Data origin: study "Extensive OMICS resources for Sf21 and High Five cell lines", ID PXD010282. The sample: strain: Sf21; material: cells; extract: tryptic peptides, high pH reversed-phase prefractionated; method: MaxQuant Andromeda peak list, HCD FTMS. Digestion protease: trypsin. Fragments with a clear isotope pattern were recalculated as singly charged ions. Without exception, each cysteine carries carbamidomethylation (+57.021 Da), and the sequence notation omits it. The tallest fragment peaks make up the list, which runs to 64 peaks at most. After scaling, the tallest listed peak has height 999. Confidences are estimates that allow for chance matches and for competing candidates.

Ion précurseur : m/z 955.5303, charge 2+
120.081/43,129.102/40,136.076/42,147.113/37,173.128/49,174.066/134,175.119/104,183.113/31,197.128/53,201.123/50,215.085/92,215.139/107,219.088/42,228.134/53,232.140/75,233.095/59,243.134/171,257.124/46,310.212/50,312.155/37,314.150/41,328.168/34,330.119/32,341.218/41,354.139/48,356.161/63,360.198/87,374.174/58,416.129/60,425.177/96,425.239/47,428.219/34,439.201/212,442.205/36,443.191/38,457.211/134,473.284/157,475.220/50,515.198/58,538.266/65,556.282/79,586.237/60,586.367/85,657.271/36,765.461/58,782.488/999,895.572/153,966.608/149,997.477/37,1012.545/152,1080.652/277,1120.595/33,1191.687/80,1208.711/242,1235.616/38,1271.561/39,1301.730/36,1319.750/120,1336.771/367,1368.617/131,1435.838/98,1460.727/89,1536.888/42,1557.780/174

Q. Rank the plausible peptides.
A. ELMTVQQNAIPVILQGR
Match confidence: 99%
Next best: none found

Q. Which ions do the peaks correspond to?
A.
y7 782.488
y12 1336.771
y10 1080.652
y11 1208.711
b2 243.134
y4 473.284
y8 895.572
y9 966.608
b4-H2O 457.211
y12-NH3 1319.750
a2 215.139
y1 175.119
y13 1435.838
int. MT-H2O 215.085
y3 360.198
y5 586.367
y11-NH3 1191.687
b5-H2O 556.282
y2 232.140
b3-H2O 356.161
int. MT 233.095
y7-NH3 765.461
b3 374.174
int. PV 197.128
int. VQ 228.134
int. TV 201.123
int. IPV 310.212
b4 475.220
int. TV-CO 173.128
int. QQ 257.124
y14 1536.888
b9-H2O 997.477
int. QQNA 442.205
int. TV-H2O 183.113